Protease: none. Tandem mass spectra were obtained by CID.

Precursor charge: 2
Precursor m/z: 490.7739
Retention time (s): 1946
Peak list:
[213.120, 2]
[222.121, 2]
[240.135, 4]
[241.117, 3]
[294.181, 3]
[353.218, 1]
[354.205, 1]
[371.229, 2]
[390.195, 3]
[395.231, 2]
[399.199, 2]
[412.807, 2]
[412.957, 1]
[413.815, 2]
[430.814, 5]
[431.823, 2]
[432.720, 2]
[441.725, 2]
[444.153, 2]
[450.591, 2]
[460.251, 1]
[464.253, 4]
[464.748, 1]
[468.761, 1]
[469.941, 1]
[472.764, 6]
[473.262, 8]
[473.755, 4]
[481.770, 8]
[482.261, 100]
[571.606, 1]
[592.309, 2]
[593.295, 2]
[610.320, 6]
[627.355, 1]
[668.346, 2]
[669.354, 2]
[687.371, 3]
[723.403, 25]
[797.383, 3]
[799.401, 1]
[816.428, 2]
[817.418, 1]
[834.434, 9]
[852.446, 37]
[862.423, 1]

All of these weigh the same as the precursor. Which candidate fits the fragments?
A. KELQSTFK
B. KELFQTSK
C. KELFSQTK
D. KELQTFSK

It is A, KELQSTFK.

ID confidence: 99%
Fragment matches: 240.135 = b2-H2O, 241.117 = b2-NH3, 294.181 = y2, 353.218 = b3-H2O, 354.205 = b3-NH3, 371.229 = b3, 395.231 = y3, 464.253 = y4-H2O, 481.770 = parent-H2O++, 482.261 = y4, 592.309 = y5-H2O, 593.295 = y5-NH3, 610.320 = y5, 669.354 = b6-H2O, 687.371 = b6, 723.403 = y6, 816.428 = b7-H2O, 834.434 = b7, 852.446 = y7